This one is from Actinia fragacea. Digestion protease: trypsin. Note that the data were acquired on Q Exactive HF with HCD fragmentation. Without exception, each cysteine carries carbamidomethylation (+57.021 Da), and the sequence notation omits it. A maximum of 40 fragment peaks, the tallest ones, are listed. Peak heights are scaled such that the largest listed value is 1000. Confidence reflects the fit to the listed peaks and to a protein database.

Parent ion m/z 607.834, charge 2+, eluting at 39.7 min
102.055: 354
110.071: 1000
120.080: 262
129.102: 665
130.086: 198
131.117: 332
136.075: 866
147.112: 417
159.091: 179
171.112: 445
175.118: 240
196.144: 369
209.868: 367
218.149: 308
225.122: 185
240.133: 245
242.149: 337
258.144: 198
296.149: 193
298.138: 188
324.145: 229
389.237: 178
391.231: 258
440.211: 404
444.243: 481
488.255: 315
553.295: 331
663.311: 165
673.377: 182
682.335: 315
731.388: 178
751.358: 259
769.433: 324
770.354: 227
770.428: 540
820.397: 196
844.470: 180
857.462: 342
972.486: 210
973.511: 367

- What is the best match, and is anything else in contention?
  IQELNEVLEK (99%)

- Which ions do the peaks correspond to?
  129.102 (y(1)-H2O), 147.112 (y(1)), 973.511 (y(8)), 102.055 (imm E), 242.149 (b(2)), 258.144 (y(2)-H2O), 130.086 (y(1)-NH3), 225.122 (b(2)-NH3), 844.470 (y(7)), 731.388 (y(6)), 389.237 (y(3))

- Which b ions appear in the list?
  b2.